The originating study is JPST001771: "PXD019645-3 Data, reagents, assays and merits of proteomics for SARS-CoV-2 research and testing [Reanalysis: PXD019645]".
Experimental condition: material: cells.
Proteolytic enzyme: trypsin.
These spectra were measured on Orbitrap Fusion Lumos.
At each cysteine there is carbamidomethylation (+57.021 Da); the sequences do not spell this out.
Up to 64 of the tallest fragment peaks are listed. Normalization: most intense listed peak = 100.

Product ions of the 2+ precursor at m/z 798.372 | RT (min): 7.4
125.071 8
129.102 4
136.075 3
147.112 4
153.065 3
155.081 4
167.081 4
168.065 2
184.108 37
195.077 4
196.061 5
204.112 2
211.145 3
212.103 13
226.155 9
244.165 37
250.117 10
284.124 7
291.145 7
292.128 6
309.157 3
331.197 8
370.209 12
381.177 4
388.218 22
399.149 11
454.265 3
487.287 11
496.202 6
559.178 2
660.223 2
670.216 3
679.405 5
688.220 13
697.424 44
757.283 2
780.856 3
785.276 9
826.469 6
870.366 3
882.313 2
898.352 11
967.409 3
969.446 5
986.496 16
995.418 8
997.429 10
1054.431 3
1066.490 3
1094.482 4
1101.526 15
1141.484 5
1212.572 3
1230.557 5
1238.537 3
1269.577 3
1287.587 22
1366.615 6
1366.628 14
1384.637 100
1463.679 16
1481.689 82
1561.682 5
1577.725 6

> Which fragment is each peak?
147.112 y1+ | 244.165 y2+ | 331.197 y3+ | 388.218 y4+ | 487.287 y5+ | 697.424 y7+ | 826.469 y8+ | 986.496 y9+ | 1101.526 y10+ | 1230.557 y11+ | 1287.587 y12+ | 1384.637 y13+ | 1481.689 y14+ | 212.103 b2+ | 309.157 b3+ | 129.102 y1-H2O+ | 226.155 y2-H2O+ | 370.209 y4-H2O+ | 1269.577 y12-H2O+ | 1366.628 y13-H2O+ | 1463.679 y14-H2O+ | 195.077 b2-NH3+ | 291.145 b3-H2O+ | 292.128 b3-NH3+ | 184.108 a2+ | 155.081 internal PG | 211.145 internal PL | 284.124 internal PGE | 381.177 internal PPGE | 399.149 internal PGED | 454.265 internal PLVGS | 496.202 internal PPGED | 559.178 internal PGEDC | 688.220 internal PGEDCE

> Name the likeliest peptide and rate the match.
NPPGEDCEPLVGSPK 99%

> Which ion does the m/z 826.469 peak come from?
Identity of m/z 826.469: y8+ - the last 8 residues (EPLVGSPK), charge 1+.

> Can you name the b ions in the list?
b2 and b3.